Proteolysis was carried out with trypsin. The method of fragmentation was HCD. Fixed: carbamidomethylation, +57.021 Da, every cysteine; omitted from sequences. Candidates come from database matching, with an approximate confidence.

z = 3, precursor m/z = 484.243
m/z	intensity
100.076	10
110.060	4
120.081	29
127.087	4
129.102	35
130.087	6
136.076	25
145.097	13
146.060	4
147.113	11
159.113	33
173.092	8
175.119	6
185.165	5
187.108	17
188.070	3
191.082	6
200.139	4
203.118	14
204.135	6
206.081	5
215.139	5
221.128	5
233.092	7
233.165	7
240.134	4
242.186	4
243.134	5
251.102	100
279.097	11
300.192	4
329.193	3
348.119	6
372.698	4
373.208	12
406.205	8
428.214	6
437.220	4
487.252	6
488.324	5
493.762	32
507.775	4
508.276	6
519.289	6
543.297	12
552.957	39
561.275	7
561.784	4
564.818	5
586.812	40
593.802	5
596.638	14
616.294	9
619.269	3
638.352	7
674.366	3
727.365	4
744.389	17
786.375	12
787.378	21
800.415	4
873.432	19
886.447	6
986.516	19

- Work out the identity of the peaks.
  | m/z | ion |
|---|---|
| 147.113 | y1 |
| 373.208 | y3 |
| 187.108 | y3²⁺ |
| 487.252 | y4 |
| 616.294 | y5 |
| 744.389 | y6 |
| 372.698 | y6²⁺ |
| 873.432 | y7 |
| 437.220 | y7²⁺ |
| 986.516 | y8 |
| 493.762 | y8²⁺ |
| 543.297 | y9²⁺ |
| 586.812 | y10²⁺ |
| 279.097 | b2 |
| 129.102 | y1-H2O |
| 130.087 | y1-NH3 |
| 727.365 | y6-NH3 |
| 428.214 | y7-H2O²⁺ |
| 348.119 | b3-H2O |
| 251.102 | a2 |
| 215.139 | int LE-CO |
| 243.134 | int LE |
| 300.192 | int SVL |
| 136.076 | immonium Y |

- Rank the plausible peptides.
  DYSVLEKENPEK [99%]

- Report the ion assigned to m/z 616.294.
  It is y5 at m/z 616.294: the last 5 residues (ENPEK), charge 1+.

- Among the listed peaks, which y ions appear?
  y1, y3, y4, y5, y6, y7, y8, y9 and y10.

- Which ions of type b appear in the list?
  b2.

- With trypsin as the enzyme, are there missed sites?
  Yes: after K7 (1 in all).